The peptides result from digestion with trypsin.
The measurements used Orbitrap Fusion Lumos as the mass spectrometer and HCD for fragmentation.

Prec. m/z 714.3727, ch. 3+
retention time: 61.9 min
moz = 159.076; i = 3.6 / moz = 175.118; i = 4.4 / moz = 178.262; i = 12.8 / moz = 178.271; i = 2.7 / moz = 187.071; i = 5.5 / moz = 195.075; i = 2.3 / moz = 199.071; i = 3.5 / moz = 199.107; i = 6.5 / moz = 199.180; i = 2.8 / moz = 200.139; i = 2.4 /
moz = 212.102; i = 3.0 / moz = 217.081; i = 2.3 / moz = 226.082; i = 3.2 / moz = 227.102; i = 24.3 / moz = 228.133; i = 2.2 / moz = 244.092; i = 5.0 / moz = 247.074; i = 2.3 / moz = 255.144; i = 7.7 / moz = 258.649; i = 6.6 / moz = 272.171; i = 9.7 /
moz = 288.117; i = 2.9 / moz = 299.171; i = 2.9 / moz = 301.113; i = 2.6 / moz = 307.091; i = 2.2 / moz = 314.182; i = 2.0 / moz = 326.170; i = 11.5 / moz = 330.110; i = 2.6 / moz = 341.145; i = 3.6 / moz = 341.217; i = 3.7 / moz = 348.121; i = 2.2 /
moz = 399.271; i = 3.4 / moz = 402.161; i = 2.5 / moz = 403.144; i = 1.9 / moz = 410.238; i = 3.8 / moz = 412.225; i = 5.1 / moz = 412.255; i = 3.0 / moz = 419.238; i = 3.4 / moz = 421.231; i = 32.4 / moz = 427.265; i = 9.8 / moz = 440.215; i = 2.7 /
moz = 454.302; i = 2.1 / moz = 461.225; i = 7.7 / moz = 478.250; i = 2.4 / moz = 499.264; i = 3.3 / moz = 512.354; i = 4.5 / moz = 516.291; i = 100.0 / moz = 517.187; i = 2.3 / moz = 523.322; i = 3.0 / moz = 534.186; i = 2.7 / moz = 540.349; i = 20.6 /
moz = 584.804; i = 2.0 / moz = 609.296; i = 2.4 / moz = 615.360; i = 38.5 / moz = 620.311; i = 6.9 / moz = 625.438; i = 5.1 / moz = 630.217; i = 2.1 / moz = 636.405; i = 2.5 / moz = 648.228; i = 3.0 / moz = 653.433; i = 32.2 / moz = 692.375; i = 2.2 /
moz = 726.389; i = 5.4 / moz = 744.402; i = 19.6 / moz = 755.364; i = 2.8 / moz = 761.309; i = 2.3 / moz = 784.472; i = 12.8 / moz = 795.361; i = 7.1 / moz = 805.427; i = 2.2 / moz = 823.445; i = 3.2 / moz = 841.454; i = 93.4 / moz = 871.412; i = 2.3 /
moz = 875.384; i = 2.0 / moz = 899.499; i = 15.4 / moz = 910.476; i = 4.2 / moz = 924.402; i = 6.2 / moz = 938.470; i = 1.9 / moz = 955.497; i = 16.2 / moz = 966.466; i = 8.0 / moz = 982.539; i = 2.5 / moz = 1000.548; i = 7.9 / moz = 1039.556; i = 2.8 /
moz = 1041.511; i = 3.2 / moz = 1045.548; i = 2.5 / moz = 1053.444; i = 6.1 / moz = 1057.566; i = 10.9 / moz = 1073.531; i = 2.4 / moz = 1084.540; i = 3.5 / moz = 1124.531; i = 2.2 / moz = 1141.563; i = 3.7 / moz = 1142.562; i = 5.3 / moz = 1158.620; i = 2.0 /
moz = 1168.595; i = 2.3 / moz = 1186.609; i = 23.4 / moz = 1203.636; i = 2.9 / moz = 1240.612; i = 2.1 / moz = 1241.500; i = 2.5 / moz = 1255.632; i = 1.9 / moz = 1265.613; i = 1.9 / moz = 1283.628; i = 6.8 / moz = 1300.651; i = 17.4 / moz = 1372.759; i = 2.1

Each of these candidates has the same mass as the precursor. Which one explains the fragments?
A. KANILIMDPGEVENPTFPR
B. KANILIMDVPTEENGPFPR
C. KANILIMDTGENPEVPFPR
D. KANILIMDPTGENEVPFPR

Result: C, KANILIMDTGENPEVPFPR. The number of matched b and y ions is 10 for A, 12 for B, 24 for C and 14 for D.

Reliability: confident, 99%
Assignments:
mz,ion
175.12,y1
272.17,y2
419.24,y3
516.29,y4
258.65,y4 2+
615.36,y5
744.40,y6
841.45,y7
421.23,y7 2+
955.50,y8
478.25,y8 2+
1084.54,y9
1141.56,y10
200.14,b2
314.18,b3
427.27,b4
540.35,b5
653.43,b6
784.47,b7
899.50,b8
1000.55,b9
1057.57,b10
1186.61,b11
1300.65,b12
255.14,y2-NH3
499.26,y4-NH3
726.39,y6-H2O
823.45,y7-H2O
412.23,y7-H2O 2+
938.47,y8-NH3
1124.53,y10-NH3
410.24,b4-NH3
523.32,b5-NH3
636.41,b6-NH3
982.54,b9-H2O
1039.56,b10-H2O
1168.60,b11-H2O
584.80,b11-H2O 2+
1283.63,b12-NH3
755.36,b14-NH3 2+
399.27,a4
512.35,a5
625.44,a6
1158.62,a11
159.08,internal TG
187.07,internal GE
199.07,internal DT-H2O
199.11,internal PE-CO
212.10,internal NP
217.08,internal DT
226.08,internal EN-H2O
227.10,internal PE
228.13,internal NI
244.09,internal EN
247.07,internal MD
288.12,internal TGE
299.17,internal ANI
301.11,internal GEN
326.17,internal PEV
330.11,internal MDT-H2O
341.15,internal ENP
341.22,internal NIL
348.12,internal MDT
402.16,internal TGEN
403.14,internal DTGE
412.26,internal ANIL
440.22,internal NPEV
454.30,internal NILI